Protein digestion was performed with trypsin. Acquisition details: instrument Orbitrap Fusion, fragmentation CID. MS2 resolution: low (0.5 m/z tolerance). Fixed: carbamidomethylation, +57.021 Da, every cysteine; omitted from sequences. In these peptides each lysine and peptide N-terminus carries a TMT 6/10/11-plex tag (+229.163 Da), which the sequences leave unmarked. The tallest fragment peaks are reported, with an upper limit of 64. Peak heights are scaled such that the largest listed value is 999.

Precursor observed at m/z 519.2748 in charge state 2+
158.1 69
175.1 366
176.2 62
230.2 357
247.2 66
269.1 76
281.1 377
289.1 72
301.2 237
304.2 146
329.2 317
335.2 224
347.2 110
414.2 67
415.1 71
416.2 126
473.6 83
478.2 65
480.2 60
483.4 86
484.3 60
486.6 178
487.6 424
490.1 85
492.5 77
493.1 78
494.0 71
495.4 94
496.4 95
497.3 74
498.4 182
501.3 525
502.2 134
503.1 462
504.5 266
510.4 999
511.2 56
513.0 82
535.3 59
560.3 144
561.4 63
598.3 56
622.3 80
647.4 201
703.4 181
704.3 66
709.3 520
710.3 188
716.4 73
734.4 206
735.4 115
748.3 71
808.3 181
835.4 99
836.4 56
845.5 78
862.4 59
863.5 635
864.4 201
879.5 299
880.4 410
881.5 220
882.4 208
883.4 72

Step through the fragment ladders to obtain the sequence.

The precursor ion (m/z 519.2748, charge 2+) has a neutral mass of 1036.535 Da.

y series, C-terminal residue first, counted from water plus a proton (19.018):
y1 175.1: +156.1 = R
y2 304.2: +129.1 = E
y4 478.2: +174.0 = maybe S + S
y5 535.3: +57.1 = G
y6 622.3: +87.0 = S
y7 709.3: +87.0 = S
Final y -> MH+: 328.2 = V with the terminal +229.16

Reading the b ions from the N-terminus, with a proton (1.007) as the start:
b1 329.2: +328.2 = V with the terminal +229.16
b2 416.2: +87.0 = S
b4 560.3: +144.1 = possibly G + S (order not shown)
b5 647.4: +87.1 = S
b6 734.4: +87.0 = S
b7 863.5: +129.1 = E
Mass difference, last b ion to MH+ minus H2O: 156.0 = R

Spectrum assigned to VSSGSSER (calc. 1036.535 Da).

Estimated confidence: confident, 99%
Ion assignments:
precursor-H2O++: 510.4
b7: 863.5
y7: 709.3
y1: 175.1
b1: 329.2
a1: 301.2
b6: 734.4
b7 isotope: 864.4
b5: 647.4
y7 isotope: 710.3
y2: 304.2
b4: 560.3
b2: 416.2
b6 isotope: 735.4
a7: 835.4
y6: 622.3
b7-H2O: 845.5
b6-H2O: 716.4
y1-NH3: 158.1
y4: 478.2
b4 isotope: 561.4
y5: 535.3